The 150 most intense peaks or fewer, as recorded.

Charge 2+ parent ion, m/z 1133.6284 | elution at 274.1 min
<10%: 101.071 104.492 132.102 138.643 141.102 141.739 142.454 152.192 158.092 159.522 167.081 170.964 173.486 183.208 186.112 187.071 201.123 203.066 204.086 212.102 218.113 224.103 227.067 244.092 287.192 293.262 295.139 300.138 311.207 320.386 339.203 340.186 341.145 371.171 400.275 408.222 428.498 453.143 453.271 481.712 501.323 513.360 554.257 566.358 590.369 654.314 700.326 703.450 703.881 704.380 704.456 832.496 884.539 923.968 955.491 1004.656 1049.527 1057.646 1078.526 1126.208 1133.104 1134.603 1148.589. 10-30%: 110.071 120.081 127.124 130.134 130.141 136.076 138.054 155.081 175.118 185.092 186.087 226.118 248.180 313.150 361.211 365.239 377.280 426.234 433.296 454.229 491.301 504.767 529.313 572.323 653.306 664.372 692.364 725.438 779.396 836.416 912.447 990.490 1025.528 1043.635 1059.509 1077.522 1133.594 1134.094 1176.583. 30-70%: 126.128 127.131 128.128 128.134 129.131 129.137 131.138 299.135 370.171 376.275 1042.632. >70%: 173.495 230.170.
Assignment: (+42.01)-AANATTNPSQLLPLELVDK(+229.16)
Conf.: 0.99
Could also be: n/a
Chemical formula: C97[13C]4H169N24[15N]O33
Calculated mass: 2265.2419 Da
Explained intensity: 44%
Bonds covered: 9 of 18
Protein's organism: Sus scrofa
Observed mass: 2265.242 Da
Order not fixed by the main ion series: A1-A2, T5-L12, P13-L14
Peak annotations:
| m/z | ion |
|---|---|
| 376.275 | y1+ |
| 491.301 | y2+ |
| 590.369 | y3+ |
| 703.450 | y4+ |
| 832.496 | y5+ |
| 1042.632 | y7+ |
| 185.092 | b2+ |
| 299.135 | b3+ |
| 370.171 | b4+ |
| 167.081 | b2-H2O+ |
| 554.257 | b6-H2O+ |
| 101.071 | imm(Q) |
| 230.170 | intact tag |
| 126.128 | reporter |
| 127.124 | reporter |
| 127.131 | reporter |
| 128.128 | reporter |
| 128.134 | reporter |
| 129.131 | reporter |
| 129.137 | reporter |
| 130.134 | reporter |
| 130.141 | reporter |
| 131.138 | reporter |
| 300.138 | b3+ 13C |
| 371.171 | b4+ 13C |
| 377.280 | y1+ 13C |
| 704.456 | y4+ 13C |
| 1043.635 | y7+ 13C |

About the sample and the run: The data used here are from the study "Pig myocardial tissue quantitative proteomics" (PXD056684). The origin of the sample is Sus scrofa domesticus. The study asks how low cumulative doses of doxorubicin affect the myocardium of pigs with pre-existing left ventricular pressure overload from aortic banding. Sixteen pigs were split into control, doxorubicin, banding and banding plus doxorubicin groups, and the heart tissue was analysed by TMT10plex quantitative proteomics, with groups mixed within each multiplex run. Conditions of this sample: strain: Large White; material: myocardial tissue. The protein sample was treated with trypsin for digestion. Instrument = Orbitrap Fusion; fragmentation = HCD.